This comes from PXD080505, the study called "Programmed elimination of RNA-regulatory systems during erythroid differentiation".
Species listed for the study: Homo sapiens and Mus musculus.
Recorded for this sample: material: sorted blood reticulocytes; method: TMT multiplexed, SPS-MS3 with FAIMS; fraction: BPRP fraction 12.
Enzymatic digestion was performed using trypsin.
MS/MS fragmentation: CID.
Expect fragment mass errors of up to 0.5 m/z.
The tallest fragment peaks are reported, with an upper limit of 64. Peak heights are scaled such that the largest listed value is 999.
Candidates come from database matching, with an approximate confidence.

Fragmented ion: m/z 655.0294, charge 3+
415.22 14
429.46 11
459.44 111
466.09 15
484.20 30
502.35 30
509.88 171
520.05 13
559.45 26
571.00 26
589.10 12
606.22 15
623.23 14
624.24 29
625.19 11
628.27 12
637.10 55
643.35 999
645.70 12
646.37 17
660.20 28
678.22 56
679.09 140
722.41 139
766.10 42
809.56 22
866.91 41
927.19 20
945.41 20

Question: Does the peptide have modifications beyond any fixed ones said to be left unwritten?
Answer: Yes, the peptide carries a TMT 6/10/11-plex tag on K14 and a TMT 6/10/11-plex tag on K15.

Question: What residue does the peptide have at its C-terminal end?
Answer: That is lysine (K).

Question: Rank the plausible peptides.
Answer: ETDSSSAPAVTPSK(tmt)K(tmt)
Confidence: 99%
Competing matches: none

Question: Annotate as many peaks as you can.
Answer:
643.35: y(8)++
509.88: y(5)++
679.09: y(9)++
722.41: y(10)++
459.44: y(4)++
678.22: b(7)
766.10: y(11)++
866.91: y(13)++
660.20: b(7)-H2O
559.45: y(6)++
809.56: y(12)++
945.41: b(10)

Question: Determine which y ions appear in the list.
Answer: y4, y5, y6, y8, y9, y10, y11, y12 and y13.